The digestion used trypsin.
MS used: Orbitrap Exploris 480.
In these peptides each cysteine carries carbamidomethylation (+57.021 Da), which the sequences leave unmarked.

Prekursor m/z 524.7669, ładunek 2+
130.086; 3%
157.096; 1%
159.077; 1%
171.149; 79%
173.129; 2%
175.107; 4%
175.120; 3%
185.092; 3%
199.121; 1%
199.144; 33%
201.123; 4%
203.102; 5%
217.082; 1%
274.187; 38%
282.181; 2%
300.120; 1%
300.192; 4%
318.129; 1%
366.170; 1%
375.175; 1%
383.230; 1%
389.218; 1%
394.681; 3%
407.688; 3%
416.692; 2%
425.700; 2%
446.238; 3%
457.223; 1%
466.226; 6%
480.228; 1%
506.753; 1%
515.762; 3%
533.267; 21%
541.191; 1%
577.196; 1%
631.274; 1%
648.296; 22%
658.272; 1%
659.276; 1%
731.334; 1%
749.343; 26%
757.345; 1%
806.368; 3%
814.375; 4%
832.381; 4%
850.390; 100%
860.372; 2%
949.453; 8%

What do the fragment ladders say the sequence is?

With m/z 524.7669 and charge 2+, the precursor has a neutral mass of 1047.519 Da.

y series read C-terminus first; origin at water plus a proton (19.018):
y1 175.120: +156.102 = R
y2 274.187: +99.067 = V
y3 389.218: +115.031 = D
y4 446.238: +57.020 = G
y5 533.267: +87.029 = S
y6 648.296: +115.029 = D
y7 749.343: +101.047 = T
y8 850.390: +101.047 = T
y9 949.453: +99.063 = V
From the last y ion to the whole peptide (MH+): 99.07 = V

In the b series, reading runs from the N-terminus and begins at a proton (1.007):
b2 199.144: +198.137 = tentatively V + V
b3 300.192: +101.048 = T

The peptide that matches is VVTTDSGDVR, with a calculated mass of 1047.520 Da.

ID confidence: near certain
Interpreted peaks:
| m/z | ion |
|---|---|
| 175.120 | y1 |
| 274.187 | y2 |
| 389.218 | y3 |
| 446.238 | y4 |
| 533.267 | y5 |
| 648.296 | y6 |
| 749.343 | y7 |
| 375.175 | y7++ |
| 850.390 | y8 |
| 425.700 | y8++ |
| 949.453 | y9 |
| 199.144 | b2 |
| 300.192 | b3 |
| 631.274 | y6-NH3 |
| 731.334 | y7-H2O |
| 366.170 | y7-H2O++ |
| 832.381 | y8-H2O |
| 416.692 | y8-H2O++ |
| 466.226 | y9-H2O++ |
| 282.181 | b3-H2O |
| 383.230 | b4-H2O |
| 757.345 | b8-H2O |
| 171.149 | a2 |
| 515.762 | prec-H2O++ |
| 173.129 | int VT-CO |
| 175.107 | int TT-CO |
| 185.092 | int TT-H2O |
| 201.123 | int VT |
| 203.102 | int TT |
| 217.082 | int TD |
| 300.120 | int TTD-H2O |
| 318.129 | int TTD |